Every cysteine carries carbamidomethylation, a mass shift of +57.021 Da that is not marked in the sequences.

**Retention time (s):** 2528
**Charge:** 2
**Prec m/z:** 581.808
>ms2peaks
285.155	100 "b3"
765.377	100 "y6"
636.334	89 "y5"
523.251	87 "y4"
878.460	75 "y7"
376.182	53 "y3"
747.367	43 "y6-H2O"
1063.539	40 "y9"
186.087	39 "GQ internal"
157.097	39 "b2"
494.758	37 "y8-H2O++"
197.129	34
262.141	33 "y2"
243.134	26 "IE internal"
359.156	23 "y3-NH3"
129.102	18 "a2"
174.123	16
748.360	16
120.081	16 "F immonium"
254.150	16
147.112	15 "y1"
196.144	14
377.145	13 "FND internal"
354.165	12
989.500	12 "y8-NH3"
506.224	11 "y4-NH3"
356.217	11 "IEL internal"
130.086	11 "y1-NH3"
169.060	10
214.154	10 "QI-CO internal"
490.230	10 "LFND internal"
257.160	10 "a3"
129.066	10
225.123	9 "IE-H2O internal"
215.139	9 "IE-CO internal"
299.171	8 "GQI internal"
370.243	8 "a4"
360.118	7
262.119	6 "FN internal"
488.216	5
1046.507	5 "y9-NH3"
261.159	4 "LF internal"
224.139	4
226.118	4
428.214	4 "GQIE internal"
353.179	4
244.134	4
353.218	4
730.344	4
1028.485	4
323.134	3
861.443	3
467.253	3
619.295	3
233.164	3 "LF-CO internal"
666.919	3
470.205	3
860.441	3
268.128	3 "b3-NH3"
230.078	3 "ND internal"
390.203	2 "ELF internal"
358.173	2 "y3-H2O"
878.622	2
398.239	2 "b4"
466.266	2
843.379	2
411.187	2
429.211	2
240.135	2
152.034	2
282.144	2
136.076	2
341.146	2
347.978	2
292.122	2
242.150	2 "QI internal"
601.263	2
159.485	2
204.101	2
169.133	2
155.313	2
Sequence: VGQIELFNDK
Probability correct: 99%
Could also be: none close
Elemental formula: C52H83N13O17; Theoretical neutral mass: 1161.6030 Da; Share of listed intensity explained: 82%; Backbone bonds with an ion: 9 of 9; Order not shown by the fragments: none

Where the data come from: Source species: Homo sapiens. The technique used to fragment the peptides was HCD.